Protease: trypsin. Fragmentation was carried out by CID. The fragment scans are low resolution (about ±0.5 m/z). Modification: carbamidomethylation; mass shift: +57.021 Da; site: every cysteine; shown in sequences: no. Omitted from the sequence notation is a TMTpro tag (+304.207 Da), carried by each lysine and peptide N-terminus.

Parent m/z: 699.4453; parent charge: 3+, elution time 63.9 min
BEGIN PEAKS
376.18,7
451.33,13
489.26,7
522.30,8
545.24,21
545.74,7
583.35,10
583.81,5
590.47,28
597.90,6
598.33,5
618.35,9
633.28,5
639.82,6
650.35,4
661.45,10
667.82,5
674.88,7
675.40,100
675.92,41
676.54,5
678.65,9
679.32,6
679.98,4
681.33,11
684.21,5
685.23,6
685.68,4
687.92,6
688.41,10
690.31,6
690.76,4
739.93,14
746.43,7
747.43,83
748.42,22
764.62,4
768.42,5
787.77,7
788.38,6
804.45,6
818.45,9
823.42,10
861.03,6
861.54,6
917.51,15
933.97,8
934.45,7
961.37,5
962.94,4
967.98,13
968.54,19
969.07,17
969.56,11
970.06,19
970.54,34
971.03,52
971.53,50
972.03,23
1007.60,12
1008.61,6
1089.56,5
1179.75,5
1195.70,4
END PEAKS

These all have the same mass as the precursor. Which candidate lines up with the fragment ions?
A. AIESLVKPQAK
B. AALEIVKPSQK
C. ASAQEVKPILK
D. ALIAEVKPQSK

Select A (AIESLVKPQAK). In terms of matched b and y ions, the counts are 18 for A, 7 for B, 5 for C and 10 for D.

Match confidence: high, 99%
Ion assignments:
* 376.18 = b1
* 451.33 = y1
* 489.26 = b2
* 522.30 = y2
* 590.47 = y5^2+ or a3
* 618.35 = b3
* 639.82 = y6^2+
* 650.35 = y3
* 675.40 = b7^2+
* 739.93 = y8^2+
* 747.43 = y4
* 748.42 = y4 13C
* 804.45 = y9^2+
* 818.45 = b5
* 823.42 = b10^2+
* 861.03 = y10^2+
* 917.51 = b6
* 1179.75 = y5